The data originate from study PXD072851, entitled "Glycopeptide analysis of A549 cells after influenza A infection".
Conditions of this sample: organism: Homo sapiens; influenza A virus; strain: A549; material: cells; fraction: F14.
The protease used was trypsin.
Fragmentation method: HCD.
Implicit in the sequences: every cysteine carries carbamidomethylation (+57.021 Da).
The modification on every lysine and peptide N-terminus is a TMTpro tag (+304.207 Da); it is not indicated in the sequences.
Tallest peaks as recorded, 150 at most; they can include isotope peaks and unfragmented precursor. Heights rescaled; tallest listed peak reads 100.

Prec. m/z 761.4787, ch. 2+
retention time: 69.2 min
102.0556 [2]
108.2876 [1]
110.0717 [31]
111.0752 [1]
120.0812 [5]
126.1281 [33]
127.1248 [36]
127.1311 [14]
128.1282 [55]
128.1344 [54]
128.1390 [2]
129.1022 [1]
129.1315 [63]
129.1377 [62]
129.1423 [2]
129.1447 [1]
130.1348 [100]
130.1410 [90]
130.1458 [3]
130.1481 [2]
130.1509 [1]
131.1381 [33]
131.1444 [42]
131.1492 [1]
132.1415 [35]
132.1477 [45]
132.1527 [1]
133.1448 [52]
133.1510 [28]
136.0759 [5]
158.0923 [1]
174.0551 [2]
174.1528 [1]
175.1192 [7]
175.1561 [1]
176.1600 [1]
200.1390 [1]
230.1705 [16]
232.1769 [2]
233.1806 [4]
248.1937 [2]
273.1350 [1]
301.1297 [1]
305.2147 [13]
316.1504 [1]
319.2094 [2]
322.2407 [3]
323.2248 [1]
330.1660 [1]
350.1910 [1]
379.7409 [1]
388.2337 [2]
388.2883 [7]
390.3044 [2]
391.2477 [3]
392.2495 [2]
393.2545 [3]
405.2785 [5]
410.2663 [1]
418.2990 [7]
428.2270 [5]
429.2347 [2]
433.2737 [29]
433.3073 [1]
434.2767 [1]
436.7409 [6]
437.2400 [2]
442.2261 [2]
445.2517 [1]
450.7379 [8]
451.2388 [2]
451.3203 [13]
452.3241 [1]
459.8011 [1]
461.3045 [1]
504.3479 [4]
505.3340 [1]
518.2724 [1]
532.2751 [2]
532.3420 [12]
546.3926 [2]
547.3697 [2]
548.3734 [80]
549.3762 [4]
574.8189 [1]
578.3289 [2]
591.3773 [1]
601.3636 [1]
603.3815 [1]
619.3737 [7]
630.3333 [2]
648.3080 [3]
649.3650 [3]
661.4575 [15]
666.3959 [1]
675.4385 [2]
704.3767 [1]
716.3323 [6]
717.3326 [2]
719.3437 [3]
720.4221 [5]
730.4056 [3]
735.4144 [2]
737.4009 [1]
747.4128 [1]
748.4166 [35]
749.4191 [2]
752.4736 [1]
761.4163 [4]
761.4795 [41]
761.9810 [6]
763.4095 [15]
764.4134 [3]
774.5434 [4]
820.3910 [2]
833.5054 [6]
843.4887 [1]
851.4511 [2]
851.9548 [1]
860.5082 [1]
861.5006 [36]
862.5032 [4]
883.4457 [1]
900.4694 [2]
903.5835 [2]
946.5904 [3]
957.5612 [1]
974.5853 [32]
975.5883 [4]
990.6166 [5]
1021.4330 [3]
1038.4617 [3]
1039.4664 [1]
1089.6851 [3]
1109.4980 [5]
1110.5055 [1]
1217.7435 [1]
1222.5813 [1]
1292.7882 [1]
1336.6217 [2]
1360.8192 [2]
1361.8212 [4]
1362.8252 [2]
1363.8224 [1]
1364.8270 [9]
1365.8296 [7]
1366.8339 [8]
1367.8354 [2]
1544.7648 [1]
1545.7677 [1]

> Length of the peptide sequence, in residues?
The peptide is 8 residues long.

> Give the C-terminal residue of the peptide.
That is lysine (K).

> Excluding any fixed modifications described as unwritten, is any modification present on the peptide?
No modifications to list.

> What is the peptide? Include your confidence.
QVSEILPK
Conf.: 99%

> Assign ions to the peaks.
- y1, 451.3203
- y2, 548.3734
- y3, 661.4575
- y4, 774.5434
- y5, 903.5835
- y6, 990.6166
- y7, 1089.6851
- b1, 433.2737
- b2, 532.3420
- b3, 619.3737
- b4, 748.4166
- b5, 861.5006
- b6, 974.5853
- y1-H2O, 433.3073
- b3-H2O, 601.3636
- b4-H2O, 730.4056
- b5-H2O, 843.4887
- b6-NH3, 957.5612
- a1, 405.2785
- a2, 504.3479
- a3, 591.3773
- a4, 720.4221
- a5, 833.5054
- a6, 946.5904
- p-H2O++, 752.4736
- p++, 761.4795
- VSE internal, 316.1504
- SEI internal, 330.1660
- VSEI internal, 429.2347
- E immonium, 102.0556
- cleaved tag, 305.2147
- reporter, 126.1281
- reporter, 127.1248
- reporter, 127.1311
- reporter, 128.1282
- reporter, 128.1344
- reporter, 128.1390
- reporter, 129.1315
- reporter, 129.1377
- reporter, 129.1423
- reporter, 129.1447
- reporter, 130.1348
- reporter, 130.1410
- reporter, 130.1458
- reporter, 130.1481
- reporter, 131.1381
- reporter, 131.1444
- reporter, 131.1492
- reporter, 132.1415
- reporter, 132.1477
- reporter, 132.1527
- reporter, 133.1448
- reporter, 133.1510
- b1 isotope, 434.2767
- y1 isotope, 452.3241
- y2 isotope, 549.3762
- b4 isotope, 749.4191
- p++ isotope, 761.9810
- b5 isotope, 862.5032
- b6 isotope, 975.5883

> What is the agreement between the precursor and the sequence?
Error in ppm: +0.3 (calculated m/z 761.4784).

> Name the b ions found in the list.
b1, b2, b3, b4, b5 and b6.

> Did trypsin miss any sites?
Zero.

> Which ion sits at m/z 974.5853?
m/z 974.5853 is due to b6, that is, the first 6 residues (QVSEIL), charge 1+.